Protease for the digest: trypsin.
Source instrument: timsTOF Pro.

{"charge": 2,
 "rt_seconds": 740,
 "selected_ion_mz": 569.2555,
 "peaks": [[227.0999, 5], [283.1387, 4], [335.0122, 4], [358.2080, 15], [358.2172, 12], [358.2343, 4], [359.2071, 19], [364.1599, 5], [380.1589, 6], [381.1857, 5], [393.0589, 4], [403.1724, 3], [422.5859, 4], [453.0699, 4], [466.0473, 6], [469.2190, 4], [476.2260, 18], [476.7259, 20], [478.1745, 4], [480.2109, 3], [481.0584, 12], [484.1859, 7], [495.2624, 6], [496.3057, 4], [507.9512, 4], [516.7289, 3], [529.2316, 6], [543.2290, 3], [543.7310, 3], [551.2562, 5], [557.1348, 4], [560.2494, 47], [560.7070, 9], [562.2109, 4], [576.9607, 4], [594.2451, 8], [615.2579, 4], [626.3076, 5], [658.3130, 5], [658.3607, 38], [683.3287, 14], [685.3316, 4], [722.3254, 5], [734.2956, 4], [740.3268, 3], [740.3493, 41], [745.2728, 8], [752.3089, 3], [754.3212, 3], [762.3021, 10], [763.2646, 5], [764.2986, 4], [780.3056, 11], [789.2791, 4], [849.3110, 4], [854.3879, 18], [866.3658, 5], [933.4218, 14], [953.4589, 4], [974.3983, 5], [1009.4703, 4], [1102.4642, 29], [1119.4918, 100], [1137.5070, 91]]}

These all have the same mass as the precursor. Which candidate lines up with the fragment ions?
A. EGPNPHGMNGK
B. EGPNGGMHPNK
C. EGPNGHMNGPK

Answer B: EGPNGGMHPNK.

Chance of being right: 99%
Peak assignments: 358.2080 = y3, 380.1589 = b4-H2O, 476.2260 = y9++, 476.7259 = y9++ 13C, 495.2624 = y4, 560.2494 = precursor-H2O++, 594.2451 = internal-PNGGMH, 626.3076 = y5, 683.3287 = y6, 740.3493 = y7, 752.3089 = a8, 762.3021 = b8-H2O, 780.3056 = b8, 854.3879 = y8, 1137.5070 = precursor